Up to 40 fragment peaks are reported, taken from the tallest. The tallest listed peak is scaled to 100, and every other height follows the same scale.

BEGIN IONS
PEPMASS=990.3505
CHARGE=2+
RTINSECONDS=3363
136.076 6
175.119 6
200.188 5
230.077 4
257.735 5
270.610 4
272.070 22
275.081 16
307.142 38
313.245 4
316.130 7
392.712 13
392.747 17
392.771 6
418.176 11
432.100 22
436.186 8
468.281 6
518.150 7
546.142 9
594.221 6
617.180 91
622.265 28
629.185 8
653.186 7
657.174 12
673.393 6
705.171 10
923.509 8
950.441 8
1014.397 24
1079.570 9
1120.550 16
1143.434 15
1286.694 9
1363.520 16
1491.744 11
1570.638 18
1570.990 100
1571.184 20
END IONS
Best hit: C(cam)Q(-nh3)C(cam)NAGYEGDGYWEC(cam)K
Probability correct: 0.70
Labelled peaks: 136.076 = immonium Y, 230.077 = internal GDG, 272.070 = b2, 275.081 = internal C(cam)N, 307.142 = y2, 316.130 = internal WE, 418.176 = y3-H2O, 432.100 = b3, 436.186 = y3, 518.150 = a4, 546.142 = b4, 617.180 = b5, 622.265 = y4, 657.174 = b6-NH3, 1014.397 = y8, 1143.434 = y9, 1363.520 = y11

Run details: This sample is of Schistosoma mansoni origin. Recorded for this sample: material: esophageal fragment of adult worm; time: adult, 45 days after mouse infection. The enzyme used for digestion was trypsin. The instrument was Q Exactive HF.